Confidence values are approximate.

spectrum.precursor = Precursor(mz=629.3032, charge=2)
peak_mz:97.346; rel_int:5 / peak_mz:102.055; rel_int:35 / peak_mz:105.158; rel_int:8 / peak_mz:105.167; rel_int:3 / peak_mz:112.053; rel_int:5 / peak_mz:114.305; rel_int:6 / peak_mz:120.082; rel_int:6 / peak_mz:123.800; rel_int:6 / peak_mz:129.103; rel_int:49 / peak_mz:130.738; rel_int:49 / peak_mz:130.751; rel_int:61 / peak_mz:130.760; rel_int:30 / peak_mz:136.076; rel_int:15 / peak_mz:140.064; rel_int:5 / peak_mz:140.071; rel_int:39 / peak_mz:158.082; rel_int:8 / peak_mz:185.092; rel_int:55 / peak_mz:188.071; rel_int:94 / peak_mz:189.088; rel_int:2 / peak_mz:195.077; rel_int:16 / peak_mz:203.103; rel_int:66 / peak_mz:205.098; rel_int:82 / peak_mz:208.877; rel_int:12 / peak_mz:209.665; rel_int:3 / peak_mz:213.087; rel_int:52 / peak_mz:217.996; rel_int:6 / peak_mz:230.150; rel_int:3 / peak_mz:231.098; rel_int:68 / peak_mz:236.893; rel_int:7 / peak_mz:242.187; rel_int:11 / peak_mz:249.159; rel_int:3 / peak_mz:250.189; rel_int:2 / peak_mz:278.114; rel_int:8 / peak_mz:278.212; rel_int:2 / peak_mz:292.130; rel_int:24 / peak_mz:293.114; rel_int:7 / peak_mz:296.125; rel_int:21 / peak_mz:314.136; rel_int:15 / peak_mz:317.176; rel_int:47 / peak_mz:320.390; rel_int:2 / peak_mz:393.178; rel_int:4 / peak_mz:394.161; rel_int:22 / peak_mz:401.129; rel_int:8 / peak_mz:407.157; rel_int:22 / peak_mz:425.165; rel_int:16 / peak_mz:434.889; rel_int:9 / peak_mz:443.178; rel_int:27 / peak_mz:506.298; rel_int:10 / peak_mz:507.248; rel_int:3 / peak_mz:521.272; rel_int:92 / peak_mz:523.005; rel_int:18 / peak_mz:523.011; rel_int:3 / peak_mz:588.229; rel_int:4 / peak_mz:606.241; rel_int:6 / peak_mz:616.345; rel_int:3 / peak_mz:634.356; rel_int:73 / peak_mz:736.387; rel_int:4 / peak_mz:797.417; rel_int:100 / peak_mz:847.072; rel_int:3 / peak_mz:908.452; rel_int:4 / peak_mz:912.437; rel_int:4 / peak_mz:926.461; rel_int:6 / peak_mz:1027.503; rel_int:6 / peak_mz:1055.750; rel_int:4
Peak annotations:
- 205.098: y1
- 292.130: y2
- 393.178: y3
- 521.272: y4
- 634.356: y5
- 797.417: y6
- 926.461: y7
- 1027.503: y8
- 231.098: b2
- 616.345: y5-H2O
- 908.452: y7-H2O
- 213.087: b2-H2O
- 314.136: b3-H2O
- 443.178: b4-H2O
- 606.241: b5-H2O
- 102.055: a1
- 203.103: a2
- 189.088: TS internal
- 230.150: KT internal
- 242.187: LK internal
- 293.114: EY internal
- 394.161: TEY internal
- 506.298: YLKT internal
- 507.248: TEYL internal
- 136.076: imm. Y
Candidates: {"ETTEYLKTSW": "99%"}
Modifications: none
Theoretical neutral mass: 1256.5925 Da
Mass error: -0.5 ppm
Share of listed intensity explained: 53%
Bond coverage: 8 of 9
Order not fixed by the main ion series: E1-T2

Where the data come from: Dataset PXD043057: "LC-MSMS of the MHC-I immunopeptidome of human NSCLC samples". The sample originates from Homo sapiens. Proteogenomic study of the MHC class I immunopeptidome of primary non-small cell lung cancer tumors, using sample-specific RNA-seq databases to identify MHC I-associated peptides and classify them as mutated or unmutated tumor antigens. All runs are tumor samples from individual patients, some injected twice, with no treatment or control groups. The sample: material: lung tumor tissue; clinical group: non-small cell lung carcinoma; extract: MHC class I immunoprecipitation (W6/32), eluted peptides. Proteolytic digestion was not part of the sample preparation. Mass spectrometer: orbitrap.